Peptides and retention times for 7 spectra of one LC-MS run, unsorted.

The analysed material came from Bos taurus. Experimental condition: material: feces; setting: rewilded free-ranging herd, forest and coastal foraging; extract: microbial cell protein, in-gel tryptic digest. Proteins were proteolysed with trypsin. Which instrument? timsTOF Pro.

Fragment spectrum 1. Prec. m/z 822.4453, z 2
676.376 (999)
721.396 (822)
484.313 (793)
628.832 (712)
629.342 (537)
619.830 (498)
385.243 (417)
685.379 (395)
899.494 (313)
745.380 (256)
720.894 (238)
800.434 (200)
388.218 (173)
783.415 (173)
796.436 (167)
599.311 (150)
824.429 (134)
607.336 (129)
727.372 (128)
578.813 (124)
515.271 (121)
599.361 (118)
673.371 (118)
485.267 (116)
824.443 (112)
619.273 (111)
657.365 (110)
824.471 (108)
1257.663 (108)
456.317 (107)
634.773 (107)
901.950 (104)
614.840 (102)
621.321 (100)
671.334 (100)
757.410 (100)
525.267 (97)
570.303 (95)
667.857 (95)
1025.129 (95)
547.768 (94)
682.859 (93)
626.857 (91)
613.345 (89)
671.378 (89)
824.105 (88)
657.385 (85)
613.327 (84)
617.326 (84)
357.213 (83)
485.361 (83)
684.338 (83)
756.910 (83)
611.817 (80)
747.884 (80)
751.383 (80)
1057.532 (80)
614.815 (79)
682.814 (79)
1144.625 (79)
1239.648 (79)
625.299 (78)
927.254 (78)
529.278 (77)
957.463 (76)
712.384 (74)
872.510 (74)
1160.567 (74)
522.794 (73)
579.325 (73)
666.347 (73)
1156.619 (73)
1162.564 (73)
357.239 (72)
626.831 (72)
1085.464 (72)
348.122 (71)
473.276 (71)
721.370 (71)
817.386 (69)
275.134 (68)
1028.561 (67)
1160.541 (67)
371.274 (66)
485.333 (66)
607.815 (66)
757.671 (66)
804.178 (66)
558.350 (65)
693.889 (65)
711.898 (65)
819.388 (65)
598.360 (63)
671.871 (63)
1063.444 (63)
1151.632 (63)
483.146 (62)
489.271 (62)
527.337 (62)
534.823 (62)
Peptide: VTALVNW(ox)VQQTLAAN, 90%
Assignments: y3 = 275.134, int. TLAA = 357.213, b4 = 385.243, y4 = 388.218, a5 = 456.317, b5 = 484.313, y5 = 489.271, int. LVNW(ox) = 529.278, b6 = 598.360, y6-H2O = 599.311, y6 = 617.326, y7-H2O = 727.372, y7 = 745.380, b7-NH3 = 783.415, b7 = 800.434, b8 = 899.494, y10 = 1160.567, b11-NH3 = 1239.648
RT: 73.8 min

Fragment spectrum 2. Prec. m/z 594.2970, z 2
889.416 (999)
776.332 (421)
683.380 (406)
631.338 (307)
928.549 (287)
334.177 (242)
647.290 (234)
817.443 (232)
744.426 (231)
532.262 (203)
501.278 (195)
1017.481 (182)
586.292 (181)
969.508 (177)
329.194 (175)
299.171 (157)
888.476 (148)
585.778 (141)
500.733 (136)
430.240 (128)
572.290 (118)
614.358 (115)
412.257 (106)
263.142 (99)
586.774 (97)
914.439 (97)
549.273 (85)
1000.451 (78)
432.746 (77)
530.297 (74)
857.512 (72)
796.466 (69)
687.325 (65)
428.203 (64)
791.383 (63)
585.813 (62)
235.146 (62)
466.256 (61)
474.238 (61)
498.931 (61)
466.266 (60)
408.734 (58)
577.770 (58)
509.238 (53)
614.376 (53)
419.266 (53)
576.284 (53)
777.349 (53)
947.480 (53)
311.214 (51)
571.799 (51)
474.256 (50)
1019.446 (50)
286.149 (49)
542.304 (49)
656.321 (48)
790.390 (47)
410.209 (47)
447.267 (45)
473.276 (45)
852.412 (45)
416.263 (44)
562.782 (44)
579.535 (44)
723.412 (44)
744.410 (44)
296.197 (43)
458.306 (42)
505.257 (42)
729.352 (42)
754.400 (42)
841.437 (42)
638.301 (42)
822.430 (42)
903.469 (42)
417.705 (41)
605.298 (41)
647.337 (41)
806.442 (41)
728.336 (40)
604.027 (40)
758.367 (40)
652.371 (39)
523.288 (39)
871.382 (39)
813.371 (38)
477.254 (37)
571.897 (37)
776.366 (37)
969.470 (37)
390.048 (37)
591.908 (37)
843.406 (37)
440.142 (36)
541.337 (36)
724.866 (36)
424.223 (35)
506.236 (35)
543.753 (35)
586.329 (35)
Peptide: (cam)-IQLEDWNGR, 85%
Assignments: b2 = 299.171, b3 = 412.257, y8-NH3²⁺ = 500.733, y8²⁺ = 509.238, b4-H2O = 523.288, y4 = 532.262, prec-NH3²⁺ = 585.778, y5 = 647.290, b5 = 656.321, y6 = 776.332, y7 = 889.416, y8-NH3 = 1000.451, y8 = 1017.481
RT: 36.7 min

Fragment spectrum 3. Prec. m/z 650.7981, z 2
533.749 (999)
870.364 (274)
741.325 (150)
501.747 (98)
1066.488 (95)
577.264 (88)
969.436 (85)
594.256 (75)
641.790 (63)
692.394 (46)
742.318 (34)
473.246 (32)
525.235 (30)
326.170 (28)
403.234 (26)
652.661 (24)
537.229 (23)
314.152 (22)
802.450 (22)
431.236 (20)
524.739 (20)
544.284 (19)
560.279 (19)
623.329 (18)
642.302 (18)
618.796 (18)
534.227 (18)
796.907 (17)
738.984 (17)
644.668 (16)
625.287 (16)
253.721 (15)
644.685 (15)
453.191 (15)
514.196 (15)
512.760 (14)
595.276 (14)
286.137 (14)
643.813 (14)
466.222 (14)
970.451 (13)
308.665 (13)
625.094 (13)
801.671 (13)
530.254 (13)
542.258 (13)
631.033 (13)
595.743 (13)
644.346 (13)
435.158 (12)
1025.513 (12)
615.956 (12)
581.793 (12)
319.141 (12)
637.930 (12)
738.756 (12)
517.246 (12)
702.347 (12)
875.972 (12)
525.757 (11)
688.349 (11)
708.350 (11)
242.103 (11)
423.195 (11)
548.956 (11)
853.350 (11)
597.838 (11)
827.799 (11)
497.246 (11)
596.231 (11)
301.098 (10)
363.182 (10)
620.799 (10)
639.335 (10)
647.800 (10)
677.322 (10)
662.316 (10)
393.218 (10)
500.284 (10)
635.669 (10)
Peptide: FSPVEFGNM(ox)Q(deam)K, 85%; or FSPVEFGN(deam)M(ox)QK, 10%
The fragments leave the site open.
Assignments (top candidate): b3-H2O = 314.152, int. FGN = 319.141, int. PVE = 326.170, y3 = 423.195, y9-CH4SO²⁺ = 501.747, y9-H2O²⁺ = 524.739, y9-NH3²⁺ = 525.235, y5-CH4SO = 530.254, y9²⁺ = 533.749, y4 = 537.229, b5-H2O = 542.258, y10²⁺ = 577.264, y5 = 594.256, prec-CH4SO²⁺ = 618.796, prec-H2O²⁺ = 641.790, y6-CH4SO = 677.322, y6 = 741.325, y7-NH3 = 853.350, y7 = 870.364, y8 = 969.436, y9 = 1066.488
RT: 35.2 min

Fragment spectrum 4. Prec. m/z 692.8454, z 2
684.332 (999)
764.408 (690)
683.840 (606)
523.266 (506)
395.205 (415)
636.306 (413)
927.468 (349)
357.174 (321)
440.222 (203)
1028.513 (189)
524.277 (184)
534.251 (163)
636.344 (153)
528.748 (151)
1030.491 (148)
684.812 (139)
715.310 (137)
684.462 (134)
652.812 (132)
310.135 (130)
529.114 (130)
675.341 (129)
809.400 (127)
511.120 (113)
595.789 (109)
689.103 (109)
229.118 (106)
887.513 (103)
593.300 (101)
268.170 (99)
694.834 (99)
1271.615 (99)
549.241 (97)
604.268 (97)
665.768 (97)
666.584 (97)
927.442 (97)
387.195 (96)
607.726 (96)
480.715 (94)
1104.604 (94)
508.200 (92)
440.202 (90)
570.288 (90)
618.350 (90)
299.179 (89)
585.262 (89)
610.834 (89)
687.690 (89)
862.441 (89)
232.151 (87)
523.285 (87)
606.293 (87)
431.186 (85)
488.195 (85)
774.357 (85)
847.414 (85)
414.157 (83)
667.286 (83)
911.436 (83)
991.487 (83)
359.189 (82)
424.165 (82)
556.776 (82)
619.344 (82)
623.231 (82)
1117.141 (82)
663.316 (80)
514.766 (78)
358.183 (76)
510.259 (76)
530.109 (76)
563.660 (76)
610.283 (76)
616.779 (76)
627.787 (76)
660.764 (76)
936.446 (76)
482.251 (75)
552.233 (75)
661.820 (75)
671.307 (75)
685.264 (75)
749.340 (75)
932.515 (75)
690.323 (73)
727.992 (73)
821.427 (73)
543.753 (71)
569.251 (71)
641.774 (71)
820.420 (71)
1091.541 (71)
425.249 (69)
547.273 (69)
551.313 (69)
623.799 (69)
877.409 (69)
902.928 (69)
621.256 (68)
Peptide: IN(deam)QTYQLQYGR, 90%; or INQ(deam)TYQLQYGR, 5%
The fragments leave the site open.
Assignments (top candidate): b2 = 229.118, b3 = 357.174, y3 = 395.205, b4-H2O = 440.222, y8²⁺ = 514.766, y4 = 523.266, y9-NH3²⁺ = 570.288, b5-NH3 = 604.268, y10-NH3²⁺ = 627.787, y10²⁺ = 636.306, y5 = 636.344, prec-H2O²⁺ = 683.840, prec-NH3²⁺ = 684.332, b6 = 749.340, y6 = 764.408, b7 = 862.441, y7 = 927.468, y8 = 1028.513, y10 = 1271.615
RT: 30.4 min

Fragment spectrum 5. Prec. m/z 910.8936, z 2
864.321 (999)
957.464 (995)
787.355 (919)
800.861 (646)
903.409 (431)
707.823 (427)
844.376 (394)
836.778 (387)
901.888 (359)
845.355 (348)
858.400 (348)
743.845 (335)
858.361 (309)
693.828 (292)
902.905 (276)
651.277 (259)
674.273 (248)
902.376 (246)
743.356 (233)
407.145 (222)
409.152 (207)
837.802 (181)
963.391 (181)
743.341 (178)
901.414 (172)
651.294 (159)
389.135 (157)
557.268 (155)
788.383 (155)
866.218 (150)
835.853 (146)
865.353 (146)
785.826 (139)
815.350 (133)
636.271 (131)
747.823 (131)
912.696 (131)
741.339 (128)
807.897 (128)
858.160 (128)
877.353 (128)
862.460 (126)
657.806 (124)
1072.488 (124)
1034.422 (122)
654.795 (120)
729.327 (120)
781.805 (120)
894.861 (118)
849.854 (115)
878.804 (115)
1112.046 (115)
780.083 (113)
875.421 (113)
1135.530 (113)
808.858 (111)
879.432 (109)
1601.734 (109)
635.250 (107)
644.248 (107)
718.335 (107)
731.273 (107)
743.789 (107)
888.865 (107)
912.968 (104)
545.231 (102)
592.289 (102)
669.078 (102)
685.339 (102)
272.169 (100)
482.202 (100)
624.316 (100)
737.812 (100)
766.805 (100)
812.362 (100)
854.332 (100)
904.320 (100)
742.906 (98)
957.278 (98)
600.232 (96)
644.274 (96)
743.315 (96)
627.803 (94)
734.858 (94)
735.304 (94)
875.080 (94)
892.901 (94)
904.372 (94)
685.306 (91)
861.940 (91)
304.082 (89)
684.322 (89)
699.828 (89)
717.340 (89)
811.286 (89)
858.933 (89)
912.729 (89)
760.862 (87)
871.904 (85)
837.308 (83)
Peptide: GDRSEELAVNDDLADSD, 98%
Assignments: y4-H2O = 389.135, y4 = 407.145, b5 = 545.231, y6 = 635.250, b12²⁺ = 651.277, b6 = 674.273, b13²⁺ = 707.823, b14²⁺ = 743.341, b7 = 787.355, b15²⁺ = 800.861, b16-NH3²⁺ = 835.853, b16²⁺ = 844.376, b8 = 858.400, y8 = 864.321, prec-H2O²⁺ = 901.888, prec-NH3²⁺ = 902.376, b9 = 957.464, y9 = 963.391, y10 = 1034.422
RT: 34.7 min

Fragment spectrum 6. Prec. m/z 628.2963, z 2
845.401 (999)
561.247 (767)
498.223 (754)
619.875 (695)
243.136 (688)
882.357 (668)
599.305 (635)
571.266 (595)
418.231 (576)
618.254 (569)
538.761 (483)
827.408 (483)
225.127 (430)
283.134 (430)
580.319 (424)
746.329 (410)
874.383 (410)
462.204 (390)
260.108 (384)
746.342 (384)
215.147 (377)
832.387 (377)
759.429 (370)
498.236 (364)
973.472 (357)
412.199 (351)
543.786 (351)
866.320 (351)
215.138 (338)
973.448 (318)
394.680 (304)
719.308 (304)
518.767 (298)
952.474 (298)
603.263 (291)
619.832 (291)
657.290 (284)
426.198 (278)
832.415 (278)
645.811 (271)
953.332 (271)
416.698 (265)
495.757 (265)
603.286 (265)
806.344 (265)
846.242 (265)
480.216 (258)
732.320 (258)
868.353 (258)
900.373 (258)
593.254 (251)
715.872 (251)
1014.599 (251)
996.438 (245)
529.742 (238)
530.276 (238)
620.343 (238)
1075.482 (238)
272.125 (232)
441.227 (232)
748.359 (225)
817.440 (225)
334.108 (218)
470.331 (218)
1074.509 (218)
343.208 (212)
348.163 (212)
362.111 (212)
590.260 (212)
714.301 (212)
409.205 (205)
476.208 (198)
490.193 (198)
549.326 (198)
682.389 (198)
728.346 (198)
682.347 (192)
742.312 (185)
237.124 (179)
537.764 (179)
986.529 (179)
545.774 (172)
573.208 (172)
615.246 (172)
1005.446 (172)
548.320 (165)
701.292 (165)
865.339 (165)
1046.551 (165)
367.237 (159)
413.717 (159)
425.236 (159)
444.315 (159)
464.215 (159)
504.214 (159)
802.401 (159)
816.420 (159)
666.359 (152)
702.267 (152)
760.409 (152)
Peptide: EIIGGEM(ox)VQTY, 99%
Assignments: a2 = 215.138, b2-H2O = 225.127, b2 = 243.136, y2 = 283.134, int. GEM(ox) = 334.108, int. EM(ox)VQ = 504.214, b6 = 599.305, y5 = 657.290, b7-CH4SO = 682.347, b7 = 746.342, b8-H2O = 827.408, b8 = 845.401, y8-H2O = 882.357, y8 = 900.373, b9 = 973.472, y9-NH3 = 996.438, b10 = 1074.509
RT: 40.2 min

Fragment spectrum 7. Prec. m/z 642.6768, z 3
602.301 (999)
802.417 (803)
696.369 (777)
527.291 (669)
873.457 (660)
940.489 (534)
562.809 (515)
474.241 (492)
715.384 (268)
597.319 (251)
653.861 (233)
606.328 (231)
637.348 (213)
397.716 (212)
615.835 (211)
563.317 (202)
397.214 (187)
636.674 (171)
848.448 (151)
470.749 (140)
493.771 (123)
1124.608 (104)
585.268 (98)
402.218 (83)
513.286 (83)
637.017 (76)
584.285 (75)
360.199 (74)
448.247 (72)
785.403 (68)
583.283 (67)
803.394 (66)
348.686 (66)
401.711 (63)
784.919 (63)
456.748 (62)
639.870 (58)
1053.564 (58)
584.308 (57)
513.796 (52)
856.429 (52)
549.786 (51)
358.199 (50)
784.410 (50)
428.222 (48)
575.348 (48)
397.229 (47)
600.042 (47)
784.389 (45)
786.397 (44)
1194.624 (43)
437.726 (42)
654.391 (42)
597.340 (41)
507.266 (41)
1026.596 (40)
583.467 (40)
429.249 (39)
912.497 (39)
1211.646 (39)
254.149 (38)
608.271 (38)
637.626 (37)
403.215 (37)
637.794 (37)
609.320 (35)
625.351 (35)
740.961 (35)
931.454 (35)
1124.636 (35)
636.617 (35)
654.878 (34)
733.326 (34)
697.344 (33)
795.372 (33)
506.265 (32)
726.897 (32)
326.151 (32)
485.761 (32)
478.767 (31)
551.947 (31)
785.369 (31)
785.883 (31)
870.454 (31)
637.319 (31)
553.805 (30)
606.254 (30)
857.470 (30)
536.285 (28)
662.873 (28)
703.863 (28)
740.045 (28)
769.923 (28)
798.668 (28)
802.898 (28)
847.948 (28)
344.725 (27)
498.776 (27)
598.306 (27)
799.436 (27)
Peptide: ARPQ(deam)ELPFLASIQNQGR, 95%
Assignments: b6²⁺ = 348.686, y6²⁺ = 358.199, y3 = 360.199, b7²⁺ = 397.214, y7²⁺ = 401.711, y8-H2O²⁺ = 428.222, int. PFLA = 429.249, b8²⁺ = 470.749, y4 = 474.241, y9²⁺ = 493.771, b9²⁺ = 527.291, b10-H2O²⁺ = 553.805, b10²⁺ = 562.809, b5 = 583.283, y5-NH3 = 585.268, b11-H2O²⁺ = 597.319, y5 = 602.301, b11²⁺ = 606.328, y11²⁺ = 615.835, prec-H2O³⁺ = 636.674, b12-H2O²⁺ = 653.861, b12²⁺ = 662.873, b6 = 696.369, y6 = 715.384, b13²⁺ = 726.897, y7-H2O = 784.410, y7 = 802.417, b15²⁺ = 847.948, y8-NH3 = 856.429, y8 = 873.457, a8 = 912.497, b8 = 940.489, b9 = 1053.564, b10 = 1124.608, b11-NH3 = 1194.624, b11 = 1211.646
RT: 54.7 min